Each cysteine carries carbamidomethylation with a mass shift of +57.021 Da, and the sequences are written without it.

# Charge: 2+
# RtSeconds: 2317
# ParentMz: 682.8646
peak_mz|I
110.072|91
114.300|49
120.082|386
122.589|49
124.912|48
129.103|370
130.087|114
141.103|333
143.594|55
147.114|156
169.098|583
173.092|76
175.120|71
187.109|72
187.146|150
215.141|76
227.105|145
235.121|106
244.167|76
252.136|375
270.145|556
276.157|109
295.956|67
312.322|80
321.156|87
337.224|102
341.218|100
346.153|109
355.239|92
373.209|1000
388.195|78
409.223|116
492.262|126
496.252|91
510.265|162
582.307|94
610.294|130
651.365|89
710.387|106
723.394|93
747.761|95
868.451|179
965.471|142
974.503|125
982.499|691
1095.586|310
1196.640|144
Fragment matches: y3 = 373.209; y9 = 982.499; b2 = 169.098; b3 = 270.145; b3-H2O = 252.136; y1-H2O = 129.103; a2 = 141.103; y10 = 1095.586; y8 = 868.451; y4 = 510.265; y1 = 147.114; internal TI-CO = 187.146; internal PE = 227.105; y11 = 1196.640; y9-NH3 = 965.471; y4-H2O = 492.262; b10-H2O = 974.503; internal ASLH = 409.223; y1-NH3 = 130.087; y2 = 276.157; internal HP = 235.121; y6 = 710.387; imm H = 110.072; internal AT = 173.092; internal TI = 215.141
Putative peptide: PATINSASLHPEK [0.99]
Mass error: +3.7 ppm; Explained intensity: 75%; Organism: Homo sapiens; Observed mass: 1363.715 Da

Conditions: The sample material stems from Homo sapiens. MS2 fragmentation method: HCD.